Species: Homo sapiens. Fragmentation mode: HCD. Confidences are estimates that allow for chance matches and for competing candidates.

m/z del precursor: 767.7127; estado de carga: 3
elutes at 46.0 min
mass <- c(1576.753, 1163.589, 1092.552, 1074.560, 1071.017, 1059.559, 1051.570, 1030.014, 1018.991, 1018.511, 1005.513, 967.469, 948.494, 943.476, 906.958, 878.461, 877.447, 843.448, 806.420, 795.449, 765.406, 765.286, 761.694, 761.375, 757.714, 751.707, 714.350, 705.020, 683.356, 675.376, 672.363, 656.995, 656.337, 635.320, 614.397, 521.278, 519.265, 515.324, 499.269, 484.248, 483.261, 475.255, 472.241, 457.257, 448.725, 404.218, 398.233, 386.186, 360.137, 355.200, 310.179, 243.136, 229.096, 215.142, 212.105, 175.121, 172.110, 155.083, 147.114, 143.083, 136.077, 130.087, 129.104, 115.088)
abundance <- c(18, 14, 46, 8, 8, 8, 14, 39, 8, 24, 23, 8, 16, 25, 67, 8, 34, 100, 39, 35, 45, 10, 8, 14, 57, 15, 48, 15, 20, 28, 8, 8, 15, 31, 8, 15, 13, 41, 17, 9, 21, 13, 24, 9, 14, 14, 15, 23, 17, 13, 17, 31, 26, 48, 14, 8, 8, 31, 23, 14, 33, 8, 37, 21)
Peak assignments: y1 +K = 147.114, y4 +GAE = 404.218, y5 +A = 475.255, y7 +SL = 675.376, y8 +M = 806.420, y9 +A = 877.447, y10 +A = 948.494, y11 +G = 1005.513, y12 +S = 1092.552, y13 +A = 1163.589, y17 = 1576.753, y21^2+ = 1030.014, b2 +LE = 243.136, y1-H2O = 129.104, y1-NH3 = 130.087, a2 = 215.142, internal-PEK = 355.200, internal-PEKQ = 483.261, internal-EPEK = 484.248
Candidate peptides: {"LEPEKQPMNAASGAAMSLAGAEK": "90%"}
Modifications: none | Molecular formula: C96H161N27O34S2 | Calculated mass: 2300.1141 Da | Precursor mass error: +1.0 ppm | Share of listed intensity explained: 33% | Backbone bonds with an ion: 12 of 22 | Neutral mass: 2300.116 Da | Residues the ladder does not order: L1-E2, P3-Q6, P7-A10, S17-L18, G20-E22